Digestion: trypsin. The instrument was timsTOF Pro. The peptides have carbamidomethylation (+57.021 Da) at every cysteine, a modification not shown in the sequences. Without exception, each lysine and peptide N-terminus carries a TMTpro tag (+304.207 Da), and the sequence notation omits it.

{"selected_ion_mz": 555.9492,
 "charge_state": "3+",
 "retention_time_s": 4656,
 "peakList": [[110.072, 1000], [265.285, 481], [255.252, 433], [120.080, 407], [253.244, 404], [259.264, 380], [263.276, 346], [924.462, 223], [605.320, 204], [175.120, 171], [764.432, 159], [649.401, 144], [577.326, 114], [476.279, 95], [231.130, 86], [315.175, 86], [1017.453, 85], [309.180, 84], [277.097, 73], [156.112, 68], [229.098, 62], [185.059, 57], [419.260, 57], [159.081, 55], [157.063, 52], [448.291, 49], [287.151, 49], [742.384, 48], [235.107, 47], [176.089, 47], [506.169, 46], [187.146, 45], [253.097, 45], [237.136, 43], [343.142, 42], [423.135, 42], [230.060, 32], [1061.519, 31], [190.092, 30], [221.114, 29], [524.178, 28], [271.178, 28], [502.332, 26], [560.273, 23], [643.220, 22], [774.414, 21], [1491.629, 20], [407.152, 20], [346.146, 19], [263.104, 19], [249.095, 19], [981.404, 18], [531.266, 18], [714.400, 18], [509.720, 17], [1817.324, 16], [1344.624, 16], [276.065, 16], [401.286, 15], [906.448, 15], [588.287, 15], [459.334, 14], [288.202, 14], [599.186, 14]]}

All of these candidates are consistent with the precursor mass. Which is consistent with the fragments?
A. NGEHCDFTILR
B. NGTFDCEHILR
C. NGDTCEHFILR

The answer is A, NGEHCDFTILR. b and y ions that find a matching peak: 14 for A, 6 for B and 5 for C.

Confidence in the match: 99%
Ion assignments:
110.072  imm(H)
120.080  imm(F)
175.120  y1
235.107  int(DF-CO)
263.104  int(DF)
271.178  y2-NH3
276.065  int(CD)
288.202  y2
401.286  y3
419.260  b1
423.135  int(CDF)
448.291  a2
476.279  b2
502.332  y4
524.178  int(CDFT)
531.266  y8^2
577.326  a3
588.287  b3-NH3
605.320  b3
649.401  y5
742.384  b4
764.432  y6
906.448  y7-H2O
924.462  y7
1017.453  b6
1061.519  y8